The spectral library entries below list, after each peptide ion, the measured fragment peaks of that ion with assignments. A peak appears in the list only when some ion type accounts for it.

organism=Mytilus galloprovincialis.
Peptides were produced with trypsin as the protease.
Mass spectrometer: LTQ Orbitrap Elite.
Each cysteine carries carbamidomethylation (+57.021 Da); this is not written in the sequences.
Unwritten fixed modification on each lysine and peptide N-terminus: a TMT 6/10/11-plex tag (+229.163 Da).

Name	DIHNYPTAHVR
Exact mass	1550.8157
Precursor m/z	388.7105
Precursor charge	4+
709.384 6.51 = b4; 680.383 21.72 = y6; 662.376 2.60 = y6-H2O; 595.340 14.70 = b3; 583.332 19.24 = y5;
567.348 2.64 = a3; 528.254 2.03 = internal-IHNY; 482.284 15.61 = y4; 465.257 2.15 = y4-NH3; 458.282 33.96 = b2;
430.286 13.02 = a2; 415.173 1.82 = internal-HNY; 411.247 17.72 = y3; 394.222 3.50 = y3-NH3; 355.196 3.81 = b4^2;
345.198 46.26 = b1; 310.152 1.78 = internal-TAH; 308.173 1.94 = internal-AHV; 274.188 18.18 = y2; 270.145 16.00 = internal-PTA;
230.170 42.55 = tag ion; 175.119 40.80 = y1; 158.092 7.97 = y1-NH3; 136.076 20.07 = immonium Y; 110.071 100.00 = immonium H
END
Reliability: very high